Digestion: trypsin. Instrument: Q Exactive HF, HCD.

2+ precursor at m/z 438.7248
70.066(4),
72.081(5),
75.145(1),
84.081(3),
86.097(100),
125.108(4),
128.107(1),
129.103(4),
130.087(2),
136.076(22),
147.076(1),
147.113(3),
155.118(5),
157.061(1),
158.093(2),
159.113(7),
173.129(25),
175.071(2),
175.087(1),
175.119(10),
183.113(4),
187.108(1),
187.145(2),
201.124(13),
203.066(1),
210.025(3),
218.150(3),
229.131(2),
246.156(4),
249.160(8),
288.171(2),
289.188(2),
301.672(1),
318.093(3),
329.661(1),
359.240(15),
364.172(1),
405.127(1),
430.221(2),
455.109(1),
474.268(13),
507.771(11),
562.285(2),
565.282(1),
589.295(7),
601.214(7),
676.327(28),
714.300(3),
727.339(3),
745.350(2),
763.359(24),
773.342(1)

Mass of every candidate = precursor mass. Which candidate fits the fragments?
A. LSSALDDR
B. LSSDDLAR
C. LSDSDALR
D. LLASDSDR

LSSDDLAR, labeled B. Per candidate, the matched b and y ions number 5 for A, 8 for B, 6 for C and 2 for D.

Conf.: confident
Peaks accounted for: 86.097 (immonium L/I); 147.076 (internal-SS-CO); 157.061 (internal-SS-H2O); 158.093 (y1-NH3); 173.129 (a2); 175.071 (internal-SS); 175.119 (y1); 183.113 (b2-H2O); 201.124 (b2); 203.066 (internal-SD); 229.131 (y2-NH3); 246.156 (y2); 318.093 (internal-SDD); 329.661 (y6-H2O²⁺); 359.240 (y3); 405.127 (internal-SSDD); 474.268 (y4); 589.295 (y5); 676.327 (y6); 745.350 (y7-H2O); 763.359 (y7)